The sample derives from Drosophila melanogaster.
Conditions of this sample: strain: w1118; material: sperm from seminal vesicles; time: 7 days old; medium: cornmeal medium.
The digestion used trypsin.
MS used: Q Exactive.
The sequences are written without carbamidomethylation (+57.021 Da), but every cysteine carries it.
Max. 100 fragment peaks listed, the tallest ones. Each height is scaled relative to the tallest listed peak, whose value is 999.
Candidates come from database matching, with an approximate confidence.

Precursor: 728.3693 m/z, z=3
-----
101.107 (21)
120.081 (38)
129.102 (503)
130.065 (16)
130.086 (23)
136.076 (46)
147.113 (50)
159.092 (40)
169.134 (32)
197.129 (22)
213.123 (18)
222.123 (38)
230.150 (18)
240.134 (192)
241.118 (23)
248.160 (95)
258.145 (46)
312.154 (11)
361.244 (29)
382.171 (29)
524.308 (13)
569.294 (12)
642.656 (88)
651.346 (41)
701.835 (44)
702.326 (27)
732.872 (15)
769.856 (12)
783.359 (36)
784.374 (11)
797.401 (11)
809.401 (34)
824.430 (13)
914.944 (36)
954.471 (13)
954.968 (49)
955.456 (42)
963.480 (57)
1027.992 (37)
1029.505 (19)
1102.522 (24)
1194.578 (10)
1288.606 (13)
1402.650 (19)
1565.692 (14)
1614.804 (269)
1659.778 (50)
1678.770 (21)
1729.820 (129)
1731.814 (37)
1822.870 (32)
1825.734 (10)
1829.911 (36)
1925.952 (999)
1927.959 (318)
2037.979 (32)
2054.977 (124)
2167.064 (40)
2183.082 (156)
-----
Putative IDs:
1) KEPVDNRPEFFWNYLTK (very strong, 99%)
Monoisotopic mass: 2182.0847 Da; Precursor mass error: +0.6 ppm; Protein match: Male fertility factor kl5 (kl-5, Q5LJN5); Taxon: Drosophila melanogaster
Ion assignments: {"101.107": "a1", "120.081": "immonium F", "129.102": "y1-H2O", "130.086": "y1-NH3", "136.076": "immonium Y", "147.113": "y1", "159.092": "immonium W", "169.134": "PV-CO internal", "197.129": "PV internal", "230.150": "a2", "240.134": "b2-H2O", "241.118": "b2-NH3", "248.160": "y2", "258.145": "b2", "312.154": "PVD internal", "361.244": "y3", "524.308": "y4", "569.294": "b5", "642.656": "y15³⁺", "824.430": "y6", "954.471": "y7-NH3", "954.968": "y15-NH3²⁺", "963.480": "y15²⁺", "1027.992": "y16²⁺", "1194.578": "b10-H2O", "1614.804": "y12", "1659.778": "b13", "1729.820": "y13", "1822.870": "b14", "1925.952": "y15", "2037.979": "y16-NH3", "2054.977": "y16", "2183.082": "precursor"}